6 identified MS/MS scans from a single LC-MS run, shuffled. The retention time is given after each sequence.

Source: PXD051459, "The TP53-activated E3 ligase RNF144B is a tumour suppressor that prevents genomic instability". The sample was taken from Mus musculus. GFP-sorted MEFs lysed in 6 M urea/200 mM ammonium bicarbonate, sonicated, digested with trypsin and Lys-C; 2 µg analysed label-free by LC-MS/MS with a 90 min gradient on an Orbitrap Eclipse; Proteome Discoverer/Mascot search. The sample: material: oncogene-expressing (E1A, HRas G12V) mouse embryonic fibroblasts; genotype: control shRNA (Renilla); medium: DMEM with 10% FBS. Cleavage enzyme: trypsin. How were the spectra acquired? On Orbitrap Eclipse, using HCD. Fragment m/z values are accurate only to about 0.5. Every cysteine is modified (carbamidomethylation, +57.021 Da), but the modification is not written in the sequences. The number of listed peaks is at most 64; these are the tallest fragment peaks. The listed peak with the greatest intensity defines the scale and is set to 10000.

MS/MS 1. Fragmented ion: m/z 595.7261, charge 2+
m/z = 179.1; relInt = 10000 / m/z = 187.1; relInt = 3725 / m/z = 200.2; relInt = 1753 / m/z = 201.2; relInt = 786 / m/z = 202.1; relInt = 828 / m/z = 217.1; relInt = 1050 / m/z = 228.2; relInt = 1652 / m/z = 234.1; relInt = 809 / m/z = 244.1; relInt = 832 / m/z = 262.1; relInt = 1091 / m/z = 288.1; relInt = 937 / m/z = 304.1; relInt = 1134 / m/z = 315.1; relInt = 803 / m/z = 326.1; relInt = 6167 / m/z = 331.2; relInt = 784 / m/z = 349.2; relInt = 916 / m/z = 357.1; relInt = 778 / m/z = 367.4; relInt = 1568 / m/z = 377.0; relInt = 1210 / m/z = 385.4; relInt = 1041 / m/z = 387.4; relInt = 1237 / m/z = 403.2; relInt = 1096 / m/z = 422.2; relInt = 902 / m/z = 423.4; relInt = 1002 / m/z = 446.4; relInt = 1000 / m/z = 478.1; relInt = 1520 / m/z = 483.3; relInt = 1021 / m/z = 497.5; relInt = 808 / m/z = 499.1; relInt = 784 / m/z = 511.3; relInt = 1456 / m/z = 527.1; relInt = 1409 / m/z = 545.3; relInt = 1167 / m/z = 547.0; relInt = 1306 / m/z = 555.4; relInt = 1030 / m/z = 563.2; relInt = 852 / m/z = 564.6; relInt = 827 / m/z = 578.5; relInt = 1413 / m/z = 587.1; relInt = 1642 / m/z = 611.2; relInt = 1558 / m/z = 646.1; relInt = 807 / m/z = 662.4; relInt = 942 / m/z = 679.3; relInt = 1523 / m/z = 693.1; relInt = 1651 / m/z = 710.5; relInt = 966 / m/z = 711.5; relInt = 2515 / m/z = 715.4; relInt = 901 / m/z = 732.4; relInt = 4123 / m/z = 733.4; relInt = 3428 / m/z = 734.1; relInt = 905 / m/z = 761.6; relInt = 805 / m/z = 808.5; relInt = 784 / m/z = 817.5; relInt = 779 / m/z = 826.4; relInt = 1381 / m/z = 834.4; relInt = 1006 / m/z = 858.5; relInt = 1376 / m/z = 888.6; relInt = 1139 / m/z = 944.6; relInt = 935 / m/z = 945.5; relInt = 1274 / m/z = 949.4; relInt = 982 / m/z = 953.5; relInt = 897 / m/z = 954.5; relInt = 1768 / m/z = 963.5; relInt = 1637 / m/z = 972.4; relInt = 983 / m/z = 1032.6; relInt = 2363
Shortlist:
- SVTDCTSNFC | firm, 99%
Peak assignments: 179.1 [y1] | 326.1 [y2] | 187.1 [b2] | 527.1 [y4] | 403.2 [b4] | 288.1 [b3] | 422.2 [y3-H2O] | 563.2 [b5]
Eluted at 45.0 min

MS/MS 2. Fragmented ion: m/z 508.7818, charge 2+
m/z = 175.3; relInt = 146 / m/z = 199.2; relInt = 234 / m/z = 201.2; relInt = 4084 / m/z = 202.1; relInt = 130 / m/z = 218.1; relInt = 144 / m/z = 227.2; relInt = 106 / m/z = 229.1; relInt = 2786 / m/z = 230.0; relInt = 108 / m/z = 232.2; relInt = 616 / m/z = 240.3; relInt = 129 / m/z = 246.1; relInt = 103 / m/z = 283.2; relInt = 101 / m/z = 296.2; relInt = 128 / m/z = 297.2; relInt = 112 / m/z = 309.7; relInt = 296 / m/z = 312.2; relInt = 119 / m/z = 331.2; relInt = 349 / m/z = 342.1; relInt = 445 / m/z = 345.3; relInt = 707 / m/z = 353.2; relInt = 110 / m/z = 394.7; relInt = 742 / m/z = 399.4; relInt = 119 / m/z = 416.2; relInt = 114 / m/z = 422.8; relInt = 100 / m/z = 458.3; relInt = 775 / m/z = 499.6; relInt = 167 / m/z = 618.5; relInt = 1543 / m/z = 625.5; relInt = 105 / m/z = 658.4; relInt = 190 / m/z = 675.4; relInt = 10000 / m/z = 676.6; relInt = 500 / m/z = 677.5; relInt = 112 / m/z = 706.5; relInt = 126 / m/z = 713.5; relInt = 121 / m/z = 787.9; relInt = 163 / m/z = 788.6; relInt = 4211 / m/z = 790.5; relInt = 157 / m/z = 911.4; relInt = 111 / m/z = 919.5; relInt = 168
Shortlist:
- DLIGCIIGR | firm, 99%
Peak assignments: 675.4 [y6] | 788.6 [y7] | 201.2 [a2] | 229.1 [b2] | 618.5 [y5] | 458.3 [y4] | 394.7 [y7++] | 345.3 [y3] | 232.2 [y2] | 676.6 [y6 isotope] | 342.1 [b3] | 309.7 [y5++]
Eluted at 84.3 min

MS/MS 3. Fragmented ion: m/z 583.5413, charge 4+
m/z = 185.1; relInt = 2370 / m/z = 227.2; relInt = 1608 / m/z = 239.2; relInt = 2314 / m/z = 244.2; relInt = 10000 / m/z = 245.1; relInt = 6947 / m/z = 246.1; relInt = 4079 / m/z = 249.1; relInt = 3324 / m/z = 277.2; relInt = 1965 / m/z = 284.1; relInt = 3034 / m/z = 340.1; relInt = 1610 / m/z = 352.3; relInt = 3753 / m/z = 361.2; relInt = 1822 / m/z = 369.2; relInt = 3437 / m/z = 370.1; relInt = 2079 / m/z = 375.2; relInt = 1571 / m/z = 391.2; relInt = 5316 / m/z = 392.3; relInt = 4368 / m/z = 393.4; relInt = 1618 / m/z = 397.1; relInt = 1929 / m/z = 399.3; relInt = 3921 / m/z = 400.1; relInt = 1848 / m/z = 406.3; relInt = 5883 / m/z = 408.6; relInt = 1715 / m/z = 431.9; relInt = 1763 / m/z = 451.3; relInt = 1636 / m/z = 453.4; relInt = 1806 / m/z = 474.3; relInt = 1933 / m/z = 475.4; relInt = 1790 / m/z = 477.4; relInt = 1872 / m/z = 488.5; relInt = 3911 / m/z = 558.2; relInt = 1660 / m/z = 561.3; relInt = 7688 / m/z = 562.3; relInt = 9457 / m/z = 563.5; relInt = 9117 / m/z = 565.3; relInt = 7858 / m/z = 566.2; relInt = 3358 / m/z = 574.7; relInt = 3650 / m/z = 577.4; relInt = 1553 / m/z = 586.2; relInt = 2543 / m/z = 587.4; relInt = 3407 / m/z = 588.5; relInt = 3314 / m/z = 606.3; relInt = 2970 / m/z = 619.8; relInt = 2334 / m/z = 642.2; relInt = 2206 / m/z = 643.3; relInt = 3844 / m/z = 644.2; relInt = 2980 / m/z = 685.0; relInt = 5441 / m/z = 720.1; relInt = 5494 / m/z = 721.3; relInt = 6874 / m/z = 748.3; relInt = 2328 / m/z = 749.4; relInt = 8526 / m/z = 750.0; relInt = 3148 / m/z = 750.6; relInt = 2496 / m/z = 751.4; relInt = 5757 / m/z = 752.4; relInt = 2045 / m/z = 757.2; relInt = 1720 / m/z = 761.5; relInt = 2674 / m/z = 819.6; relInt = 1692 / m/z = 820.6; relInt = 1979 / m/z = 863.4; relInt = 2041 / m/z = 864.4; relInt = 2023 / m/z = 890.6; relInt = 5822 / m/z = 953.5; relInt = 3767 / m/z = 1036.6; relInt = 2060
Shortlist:
- AREHAPSIIFMDEIDSIGSSR | firm, 99%
Peak assignments: 562.3 [b10++] | 749.4 [b7 or b13++] | 565.3 [b5] | 721.3 [y7] | 406.3 [y4] | 720.1 [b20+++] | 685.0 [b12++] | 488.5 [b9++] | 566.2 [b5 isotope] | 606.3 [y6] | 863.4 [b15++] | 361.2 [y7++] | 431.9 [b8++] | 340.1 [b3-NH3] | 375.2 [b7++ or b10+++]
Eluted at 75.2 min

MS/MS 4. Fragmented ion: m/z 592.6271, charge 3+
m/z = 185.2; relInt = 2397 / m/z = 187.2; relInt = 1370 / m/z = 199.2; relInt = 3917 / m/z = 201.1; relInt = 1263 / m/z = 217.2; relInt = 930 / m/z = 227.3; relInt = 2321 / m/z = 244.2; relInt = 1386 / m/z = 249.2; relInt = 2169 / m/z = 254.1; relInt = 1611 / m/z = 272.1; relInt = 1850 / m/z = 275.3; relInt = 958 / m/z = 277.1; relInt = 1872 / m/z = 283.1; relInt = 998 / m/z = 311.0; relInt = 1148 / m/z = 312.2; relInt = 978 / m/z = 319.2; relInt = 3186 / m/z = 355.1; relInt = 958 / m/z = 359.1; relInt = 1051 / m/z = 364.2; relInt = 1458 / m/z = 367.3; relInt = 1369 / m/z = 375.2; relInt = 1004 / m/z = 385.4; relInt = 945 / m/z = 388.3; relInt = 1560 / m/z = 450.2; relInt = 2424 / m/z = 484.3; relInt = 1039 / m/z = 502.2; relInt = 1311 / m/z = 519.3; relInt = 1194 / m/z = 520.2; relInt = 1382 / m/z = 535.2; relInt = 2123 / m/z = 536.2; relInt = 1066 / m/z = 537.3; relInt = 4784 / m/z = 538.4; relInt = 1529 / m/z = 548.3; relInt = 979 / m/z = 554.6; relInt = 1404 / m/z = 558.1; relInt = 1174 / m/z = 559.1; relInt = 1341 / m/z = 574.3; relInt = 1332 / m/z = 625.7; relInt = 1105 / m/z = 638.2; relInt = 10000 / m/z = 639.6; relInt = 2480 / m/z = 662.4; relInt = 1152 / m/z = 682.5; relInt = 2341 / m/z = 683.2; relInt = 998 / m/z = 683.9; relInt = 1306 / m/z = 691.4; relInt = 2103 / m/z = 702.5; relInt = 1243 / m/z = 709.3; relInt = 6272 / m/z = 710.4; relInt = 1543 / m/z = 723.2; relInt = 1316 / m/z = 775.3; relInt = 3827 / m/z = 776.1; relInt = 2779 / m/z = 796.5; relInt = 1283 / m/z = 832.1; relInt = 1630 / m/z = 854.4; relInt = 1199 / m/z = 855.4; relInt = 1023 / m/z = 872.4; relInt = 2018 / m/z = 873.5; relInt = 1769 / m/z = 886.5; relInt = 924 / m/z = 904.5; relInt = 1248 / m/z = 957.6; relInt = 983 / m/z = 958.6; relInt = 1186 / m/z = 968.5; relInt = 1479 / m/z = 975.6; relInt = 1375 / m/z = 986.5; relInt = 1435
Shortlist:
- ALSIYLENYATSMGSR | firm, 99%
Peak assignments: 638.2 [y6] | 709.3 [y7] | 537.3 [y5] | 319.2 [y3] | 450.2 [y4] | 185.2 [b2] | 872.4 [y8] | 272.1 [b3] | 710.4 [y7 isotope] | 538.4 [y5 isotope] | 986.5 [y9] | 244.2 [a3 or y2-H2O] | 520.2 [y5-NH3] | 796.5 [y14++] | 904.5 [b8] | 548.3 [b5]
Eluted at 82.0 min

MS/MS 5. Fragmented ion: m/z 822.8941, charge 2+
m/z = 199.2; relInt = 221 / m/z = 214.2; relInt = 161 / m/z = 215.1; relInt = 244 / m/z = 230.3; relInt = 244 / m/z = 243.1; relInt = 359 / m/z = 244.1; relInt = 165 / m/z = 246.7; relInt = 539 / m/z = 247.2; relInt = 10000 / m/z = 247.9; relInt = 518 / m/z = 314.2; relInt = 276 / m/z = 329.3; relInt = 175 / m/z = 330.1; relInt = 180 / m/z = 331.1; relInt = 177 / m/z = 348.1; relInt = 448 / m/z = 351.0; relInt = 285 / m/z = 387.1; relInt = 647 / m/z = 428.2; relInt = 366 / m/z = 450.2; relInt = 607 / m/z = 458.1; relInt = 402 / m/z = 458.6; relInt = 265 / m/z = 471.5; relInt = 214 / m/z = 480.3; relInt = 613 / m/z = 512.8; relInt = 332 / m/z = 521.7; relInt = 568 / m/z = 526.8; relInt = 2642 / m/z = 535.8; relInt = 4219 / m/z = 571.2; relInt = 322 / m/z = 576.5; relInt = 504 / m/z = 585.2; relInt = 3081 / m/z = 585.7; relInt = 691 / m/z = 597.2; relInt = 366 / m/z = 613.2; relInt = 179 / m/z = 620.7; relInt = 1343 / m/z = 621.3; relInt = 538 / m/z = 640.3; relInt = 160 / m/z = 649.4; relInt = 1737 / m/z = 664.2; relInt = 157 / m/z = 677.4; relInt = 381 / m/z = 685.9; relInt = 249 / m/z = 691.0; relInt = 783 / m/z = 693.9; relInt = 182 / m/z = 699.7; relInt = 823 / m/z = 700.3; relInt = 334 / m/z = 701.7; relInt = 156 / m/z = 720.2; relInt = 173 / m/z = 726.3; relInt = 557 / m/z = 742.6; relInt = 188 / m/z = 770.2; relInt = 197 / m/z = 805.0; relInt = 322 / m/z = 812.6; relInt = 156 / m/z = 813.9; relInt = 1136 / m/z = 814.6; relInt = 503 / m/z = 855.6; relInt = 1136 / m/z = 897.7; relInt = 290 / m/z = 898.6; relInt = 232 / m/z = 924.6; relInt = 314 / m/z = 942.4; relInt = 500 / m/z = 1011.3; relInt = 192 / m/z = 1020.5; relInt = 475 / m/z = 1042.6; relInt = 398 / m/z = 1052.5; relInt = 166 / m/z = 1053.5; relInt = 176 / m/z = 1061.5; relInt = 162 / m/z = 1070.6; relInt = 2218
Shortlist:
- RGHVFEESQVAGTPM | firm, 99%
Peak assignments: 247.2 [y2] | 535.8 [b9++] | 585.2 [b10++] | 526.8 [b9-H2O++] | 1070.6 [b9] | 649.4 [b12++] | 620.7 [b11++] | 813.9 [precursor-H2O++] | 855.6 [b7] | 699.7 [b13++] | 387.1 [y4-H2O] | 450.2 [b4] | 726.3 [b6] | 942.4 [b8] | 348.1 [y3] | 458.1 [y5-H2O] | 1042.6 [a9] | 597.2 [b5] | 351.0 [b3]
Eluted at 39.3 min

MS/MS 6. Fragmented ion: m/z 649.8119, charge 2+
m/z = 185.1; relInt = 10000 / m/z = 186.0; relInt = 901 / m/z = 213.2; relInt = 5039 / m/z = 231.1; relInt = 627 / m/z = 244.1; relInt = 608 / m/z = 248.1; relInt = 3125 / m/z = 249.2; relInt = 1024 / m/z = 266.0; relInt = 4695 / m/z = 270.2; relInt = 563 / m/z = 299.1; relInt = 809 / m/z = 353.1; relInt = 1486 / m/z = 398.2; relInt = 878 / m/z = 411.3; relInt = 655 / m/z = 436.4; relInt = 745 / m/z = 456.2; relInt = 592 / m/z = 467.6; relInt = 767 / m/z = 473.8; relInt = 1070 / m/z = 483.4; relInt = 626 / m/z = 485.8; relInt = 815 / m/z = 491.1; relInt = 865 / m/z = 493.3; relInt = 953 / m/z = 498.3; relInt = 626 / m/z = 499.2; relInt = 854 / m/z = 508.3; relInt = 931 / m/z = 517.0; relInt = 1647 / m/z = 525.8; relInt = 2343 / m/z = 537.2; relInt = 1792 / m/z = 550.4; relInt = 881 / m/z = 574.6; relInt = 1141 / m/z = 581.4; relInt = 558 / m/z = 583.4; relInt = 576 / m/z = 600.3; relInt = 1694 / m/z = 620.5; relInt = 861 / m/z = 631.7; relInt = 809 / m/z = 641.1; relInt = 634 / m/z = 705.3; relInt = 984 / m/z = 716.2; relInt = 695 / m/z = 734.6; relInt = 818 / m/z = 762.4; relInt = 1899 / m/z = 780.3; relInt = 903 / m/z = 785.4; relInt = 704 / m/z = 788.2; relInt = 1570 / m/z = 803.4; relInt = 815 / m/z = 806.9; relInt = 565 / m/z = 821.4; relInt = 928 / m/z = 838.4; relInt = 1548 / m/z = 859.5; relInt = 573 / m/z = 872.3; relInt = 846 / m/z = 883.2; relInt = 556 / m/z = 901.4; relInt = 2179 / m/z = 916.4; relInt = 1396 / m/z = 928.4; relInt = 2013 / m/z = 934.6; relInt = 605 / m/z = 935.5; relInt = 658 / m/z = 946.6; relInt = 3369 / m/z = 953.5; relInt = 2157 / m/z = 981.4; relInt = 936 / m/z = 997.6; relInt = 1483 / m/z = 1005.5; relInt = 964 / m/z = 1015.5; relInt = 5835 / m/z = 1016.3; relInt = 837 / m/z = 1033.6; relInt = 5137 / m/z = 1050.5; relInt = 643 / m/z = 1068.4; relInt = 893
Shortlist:
- VLGQLHGGPSSCS | firm, 99%
Peak assignments: 185.1 [a2] | 1015.5 [b11-H2O] | 1033.6 [b11] | 213.2 [b2] | 266.0 [y2] | 946.6 [b10] | 248.1 [y2-H2O] | 901.4 [y9] | 928.4 [b10-H2O] | 762.4 [b8] | 537.2 [y5] | 600.3 [y12++] | 788.2 [y8] | 353.1 [y3] | 705.3 [b7] | 493.3 [b5-H2O] | 398.2 [b4] | 1016.3 [b11-H2O isotope] | 483.4 [a5] | 859.5 [b9] | 270.2 [b3]
Eluted at 29.2 min